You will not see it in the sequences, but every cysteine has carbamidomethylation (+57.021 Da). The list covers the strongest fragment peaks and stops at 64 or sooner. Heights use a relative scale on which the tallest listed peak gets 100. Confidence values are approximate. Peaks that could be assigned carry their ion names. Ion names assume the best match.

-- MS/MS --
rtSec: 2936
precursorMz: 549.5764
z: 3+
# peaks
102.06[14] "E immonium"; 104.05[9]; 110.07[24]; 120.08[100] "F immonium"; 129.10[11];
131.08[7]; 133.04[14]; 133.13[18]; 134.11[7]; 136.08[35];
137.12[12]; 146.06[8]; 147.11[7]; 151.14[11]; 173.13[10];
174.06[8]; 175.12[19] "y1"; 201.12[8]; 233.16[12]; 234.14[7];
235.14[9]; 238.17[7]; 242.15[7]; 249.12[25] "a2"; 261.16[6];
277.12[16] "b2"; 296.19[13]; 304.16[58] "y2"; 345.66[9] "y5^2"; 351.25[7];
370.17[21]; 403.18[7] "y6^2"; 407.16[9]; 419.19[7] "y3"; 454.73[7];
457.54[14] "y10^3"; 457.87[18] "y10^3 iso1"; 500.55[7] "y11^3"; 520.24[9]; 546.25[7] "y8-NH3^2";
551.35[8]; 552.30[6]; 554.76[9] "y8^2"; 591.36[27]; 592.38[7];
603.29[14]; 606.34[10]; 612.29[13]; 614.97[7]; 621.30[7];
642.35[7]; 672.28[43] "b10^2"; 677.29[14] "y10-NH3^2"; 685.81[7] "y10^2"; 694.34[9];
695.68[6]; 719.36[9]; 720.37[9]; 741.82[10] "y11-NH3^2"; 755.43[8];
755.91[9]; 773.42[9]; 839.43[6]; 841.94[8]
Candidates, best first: {"FEFDFRDRDDER": "99%"}
PTMs: none | Calculated mass: 1645.7121 Da | Bonds covered: 8 of 11 | Source protein: GRB10-interacting GYF protein 2 (GIGYF2, Q6Y7W6) | Position in protein: 255-266 | Protein's organism: Homo sapiens | Measured neutral mass: 1645.707 Da | Stretches of unproven order: F3-D4, F5-R6, R8-D9

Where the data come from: The sample was taken from Homo sapiens. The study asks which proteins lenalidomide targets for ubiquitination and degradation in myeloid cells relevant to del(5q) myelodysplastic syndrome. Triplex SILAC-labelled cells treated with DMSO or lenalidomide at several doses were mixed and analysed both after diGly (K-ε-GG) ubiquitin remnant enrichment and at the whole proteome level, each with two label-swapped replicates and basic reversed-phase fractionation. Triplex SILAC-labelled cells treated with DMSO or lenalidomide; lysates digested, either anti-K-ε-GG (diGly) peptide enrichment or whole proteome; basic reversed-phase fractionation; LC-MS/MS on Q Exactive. Conditions of this sample: extract: whole proteome; method: triplex SILAC (light/medium/heavy), basic reversed-phase fractionation, Q Exactive; silac mix: light lenalidomide 1 uM, medium lenalidomide 10 uM, heavy DMSO; fraction: 20. Peptides were generated by digestion with trypsin. The method of fragmentation was HCD.